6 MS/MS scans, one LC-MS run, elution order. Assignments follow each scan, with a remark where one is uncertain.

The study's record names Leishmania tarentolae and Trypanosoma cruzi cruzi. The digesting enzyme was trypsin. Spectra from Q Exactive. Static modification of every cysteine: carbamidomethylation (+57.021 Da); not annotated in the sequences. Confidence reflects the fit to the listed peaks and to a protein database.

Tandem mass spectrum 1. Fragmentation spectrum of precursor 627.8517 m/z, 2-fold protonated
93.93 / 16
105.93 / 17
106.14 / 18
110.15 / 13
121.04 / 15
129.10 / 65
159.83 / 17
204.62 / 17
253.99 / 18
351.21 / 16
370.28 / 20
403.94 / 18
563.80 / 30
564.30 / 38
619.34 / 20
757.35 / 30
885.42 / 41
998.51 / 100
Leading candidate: KKLQQAYYGR
Certainty: very likely, 90%
Other candidates: n/a
Explained intensity: 55% | Order not fixed by the main ion series: Q5-R10
Peak identities: 370.28 = b3 | 563.80 = y9(2+) | 564.30 = y9(2+)+i | 619.34 = prec-17(2+) | 757.35 = y6 | 885.42 = y7 | 998.51 = y8

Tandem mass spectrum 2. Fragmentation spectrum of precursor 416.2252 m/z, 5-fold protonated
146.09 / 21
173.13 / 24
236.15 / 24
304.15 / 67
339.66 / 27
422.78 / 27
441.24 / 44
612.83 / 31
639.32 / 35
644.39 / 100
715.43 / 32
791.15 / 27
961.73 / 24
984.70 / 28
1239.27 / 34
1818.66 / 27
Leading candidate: LNRDGTVPTAAHEAPLMRK
Certainty: toss-up, 60%
Other candidates: n/a
Peak identities: 441.24 = y12(3+) | 612.83 = y11(2+) | 639.32 = b6-18 | 644.39 = y5 | 715.43 = y6

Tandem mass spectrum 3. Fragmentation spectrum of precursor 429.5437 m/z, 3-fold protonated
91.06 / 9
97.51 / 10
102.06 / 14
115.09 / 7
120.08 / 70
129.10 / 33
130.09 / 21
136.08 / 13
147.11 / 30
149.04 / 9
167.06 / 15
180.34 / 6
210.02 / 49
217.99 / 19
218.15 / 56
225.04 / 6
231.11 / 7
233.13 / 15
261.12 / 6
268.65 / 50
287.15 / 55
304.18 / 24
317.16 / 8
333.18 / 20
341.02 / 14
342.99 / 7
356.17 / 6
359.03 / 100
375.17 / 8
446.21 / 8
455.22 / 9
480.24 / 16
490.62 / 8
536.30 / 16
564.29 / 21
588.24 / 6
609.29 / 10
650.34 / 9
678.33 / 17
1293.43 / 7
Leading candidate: FRPYNEFDAK
Certainty: near certain, 99%
Other candidates: n/a
Explained intensity: 56% | Order not fixed by the main ion series: F1-R2, P3-Y4
Peak identities: 102.06 = imm. E | 120.08 = imm. F | 129.10 = y1-18 | 130.09 = y1-17 | 136.08 = imm. Y | 147.11 = y1 | 218.15 = y2 | 233.13 = int. PY-28 | 261.12 = int. PY | 287.15 = b2-17 | 304.18 = b2 | 333.18 = y3 | 375.17 = int. PYN | 480.24 = y4 | 536.30 = a4 | 564.29 = b4 | 609.29 = y5 | 650.34 = a5 | 678.33 = b5

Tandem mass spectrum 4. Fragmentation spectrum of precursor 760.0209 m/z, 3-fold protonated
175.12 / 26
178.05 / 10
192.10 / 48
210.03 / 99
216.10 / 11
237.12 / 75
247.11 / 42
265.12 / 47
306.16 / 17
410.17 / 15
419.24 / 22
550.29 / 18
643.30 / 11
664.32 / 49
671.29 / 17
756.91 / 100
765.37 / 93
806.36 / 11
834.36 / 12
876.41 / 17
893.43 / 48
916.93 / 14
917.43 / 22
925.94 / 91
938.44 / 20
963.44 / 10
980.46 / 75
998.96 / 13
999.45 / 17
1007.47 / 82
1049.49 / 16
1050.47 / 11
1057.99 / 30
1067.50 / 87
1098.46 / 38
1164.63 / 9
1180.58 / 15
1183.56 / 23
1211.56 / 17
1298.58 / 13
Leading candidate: YTYPRQECLSSQTNMLMR
Certainty: near certain, 99%
Other candidates: n/a
Explained intensity: 76% | Order not fixed by the main ion series: P4-E7, N14-M15
Peak identities: 175.12 = y1 | 216.10 = int. SQ | 237.12 = a2 | 247.11 = b2-18 | 265.12 = b2 | 306.16 = y2 | 410.17 = b3-18 | 419.24 = y3 | 664.32 = y5 | 671.29 = int. PRQEC | 765.37 = y6 | 876.41 = y7-17 | 893.43 = y7 | 916.93 = y15-18(2+) | 917.43 = y15-17(2+) | 925.94 = y15(2+) | 938.44 = b7 | 963.44 = y8-17 | 980.46 = y8 | 998.96 = y16-17(2+) | 1007.47 = y16(2+) | 1049.49 = y9-18 | 1050.47 = y9-17 | 1057.99 = y17(2+) | 1067.50 = y9 | 1098.46 = b8 | 1180.58 = y10 | 1183.56 = a9 | 1211.56 = b9 | 1298.58 = b10

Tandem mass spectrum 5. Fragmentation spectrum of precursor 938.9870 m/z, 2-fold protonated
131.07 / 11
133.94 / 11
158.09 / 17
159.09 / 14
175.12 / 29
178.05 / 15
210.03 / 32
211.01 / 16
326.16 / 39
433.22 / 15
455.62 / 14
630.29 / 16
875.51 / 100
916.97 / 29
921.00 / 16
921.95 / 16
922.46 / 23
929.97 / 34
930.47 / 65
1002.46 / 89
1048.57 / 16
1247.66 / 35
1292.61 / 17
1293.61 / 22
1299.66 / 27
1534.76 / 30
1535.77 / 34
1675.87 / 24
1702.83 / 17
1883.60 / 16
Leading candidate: WRTGETVGDIALQQFR
Certainty: very likely, 90%
Other candidates: n/a
Explained intensity: 67% | Order not fixed by the main ion series: W1-R2, T3-E5, T6-D9, I10-L12, Q13-F15
Peak identities: 158.09 = y1-17 | 159.09 = imm. W | 175.12 = y1 | 326.16 = b2-17 | 433.22 = y3-17 | 630.29 = b5 | 875.51 = y7 | 929.97 = prec-18(2+) | 930.47 = prec-17(2+) | 1002.46 = b9 | 1247.66 = y11 | 1299.66 = b12 | 1534.76 = y14 | 1535.77 = y14+i | 1702.83 = b15

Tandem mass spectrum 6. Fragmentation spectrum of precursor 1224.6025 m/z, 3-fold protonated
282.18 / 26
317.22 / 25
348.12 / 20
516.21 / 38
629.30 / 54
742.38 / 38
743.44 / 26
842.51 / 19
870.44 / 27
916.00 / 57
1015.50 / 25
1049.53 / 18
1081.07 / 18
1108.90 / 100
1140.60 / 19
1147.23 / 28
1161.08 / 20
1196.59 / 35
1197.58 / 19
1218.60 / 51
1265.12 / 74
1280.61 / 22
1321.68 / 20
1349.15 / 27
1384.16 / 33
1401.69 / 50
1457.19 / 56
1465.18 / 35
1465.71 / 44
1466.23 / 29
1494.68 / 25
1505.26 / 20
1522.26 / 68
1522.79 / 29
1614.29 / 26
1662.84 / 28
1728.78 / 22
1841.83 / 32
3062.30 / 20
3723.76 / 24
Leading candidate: MTDPALLQCLHACNTDIGERLQYEVGQLQVAK
Certainty: very likely, 90%
Other candidates: n/a
Explained intensity: 77% | Order not fixed by the main ion series: M1-D3, P4-A5, N14-D16, I17-E24, G26-L28, V30-K32
Peak identities: 282.18 = int. PAL | 317.22 = y3 | 348.12 = b3 | 516.21 = b5 | 629.30 = b6 | 742.38 = b7 | 743.44 = y7 | 842.51 = y8 | 870.44 = b8 | 916.00 = y16(2+) | 1081.07 = y19(2+) | 1108.90 = y29(3+) | 1161.08 = y20(2+) | 1196.59 = y21(2+) | 1218.60 = prec-18(3+) | 1265.12 = y22(2+) | 1280.61 = b11 | 1321.68 = y23(2+) | 1401.69 = y24(2+) | 1457.19 = y25-17(2+) | 1465.18 = b25(2+) | 1465.71 = y25(2+) | 1494.68 = b13-17 | 1522.26 = y26(2+) | 1614.29 = b28(2+) | 1662.84 = y29(2+) | 1841.83 = b16